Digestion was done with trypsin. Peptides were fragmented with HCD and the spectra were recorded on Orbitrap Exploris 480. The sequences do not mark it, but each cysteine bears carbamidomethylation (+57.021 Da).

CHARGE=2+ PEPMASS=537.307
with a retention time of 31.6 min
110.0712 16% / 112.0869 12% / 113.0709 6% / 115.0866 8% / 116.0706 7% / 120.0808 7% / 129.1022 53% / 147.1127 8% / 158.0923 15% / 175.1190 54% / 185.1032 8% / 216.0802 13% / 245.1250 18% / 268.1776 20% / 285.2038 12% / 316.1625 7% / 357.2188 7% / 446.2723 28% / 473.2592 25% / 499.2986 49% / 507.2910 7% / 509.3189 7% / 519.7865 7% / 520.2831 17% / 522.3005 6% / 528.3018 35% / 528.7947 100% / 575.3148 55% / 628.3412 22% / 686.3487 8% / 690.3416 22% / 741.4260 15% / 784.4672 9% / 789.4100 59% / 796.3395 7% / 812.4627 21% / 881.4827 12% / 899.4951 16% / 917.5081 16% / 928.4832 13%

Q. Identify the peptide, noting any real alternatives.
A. KRVDELASR (99%)

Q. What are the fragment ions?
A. 112.0869 [Imm-R-NH3], 158.0923 [y_1-NH3], 175.1190 [y_1], 245.1250 [y_2-NH3], 268.1776 [b_2-NH3], 285.2038 [b_2], 316.1625 [y_3-NH3], 446.2723 [y_4], 473.2592 [y_8^2], 499.2986 [b_4], 528.3018 [p-H2O^2], 528.7947 [p-NH3^2], 575.3148 [y_5], 628.3412 [b_5], 690.3416 [y_6], 741.4260 [b_6], 784.4672 [a_7], 789.4100 [y_7], 812.4627 [b_7], 881.4827 [b_8-H2O], 899.4951 [b_8], 928.4832 [y_8-NH3]